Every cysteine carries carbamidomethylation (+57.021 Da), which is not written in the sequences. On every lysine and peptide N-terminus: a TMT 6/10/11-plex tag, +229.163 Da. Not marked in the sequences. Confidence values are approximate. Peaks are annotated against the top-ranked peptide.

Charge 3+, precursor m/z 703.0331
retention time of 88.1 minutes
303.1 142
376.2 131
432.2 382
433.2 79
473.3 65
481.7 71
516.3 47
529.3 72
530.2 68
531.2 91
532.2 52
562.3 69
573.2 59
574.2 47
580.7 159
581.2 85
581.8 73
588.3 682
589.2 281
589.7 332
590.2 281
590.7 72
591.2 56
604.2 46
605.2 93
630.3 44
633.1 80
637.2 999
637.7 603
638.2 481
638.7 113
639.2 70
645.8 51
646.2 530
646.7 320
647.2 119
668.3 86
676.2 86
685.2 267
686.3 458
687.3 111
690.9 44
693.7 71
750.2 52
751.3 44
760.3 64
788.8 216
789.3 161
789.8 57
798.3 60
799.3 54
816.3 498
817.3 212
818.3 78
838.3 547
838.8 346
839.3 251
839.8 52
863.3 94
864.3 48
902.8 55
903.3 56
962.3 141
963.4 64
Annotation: y2 303.1, y3 432.2, y4 531.2, y5 588.3, y7 816.3, y10²⁺ 573.2, b4 750.2, b5 863.3, b8²⁺ 589.7, b9²⁺ 646.2, b12²⁺ 788.8, b13²⁺ 838.3, y6-H2O 685.2, y6-NH3 686.3, b8-H2O²⁺ 580.7, b9-H2O²⁺ 637.2, y3+i 433.2, y5+i 589.2, y6-NH3+i 687.3, y7+i 817.3, b5+i 864.3
Proposed peptide: NYENLVDTLLDGVEQR
Conf.: firm, 99%
Alternative assignments: none found
Modifications: only the fixed ones; Molecular formula: C88[13C]4H148N23[15N]O32; Monoisotopic mass: 2106.0796 Da; Matched intensity: 56%; Bonds covered: 9 of 15; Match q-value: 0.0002; Species: Homo sapiens; Stretches of unproven order: N1-N4, D7-T8, L10-D11, Q15-R16

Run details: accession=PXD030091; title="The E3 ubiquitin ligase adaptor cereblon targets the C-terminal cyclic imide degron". Organisms in this study: Homo sapiens and Bos taurus. The study maps C-terminal cyclic imide post-translational modifications in proteins and tests whether the E3 ligase adaptor cereblon recognises them as degrons. Proteomes of tissues (red blood cells, bovine lens) and human cell lines were profiled by TMT-labelled quantitative proteomics to see how cereblon regulates these modifications globally. The sample: strain: MM.1S; material: cells. The sample was digested using trypsin. Acquired on Orbitrap Fusion Lumos with CID. Low-resolution MS/MS; allow 0.5 m/z on fragment masses.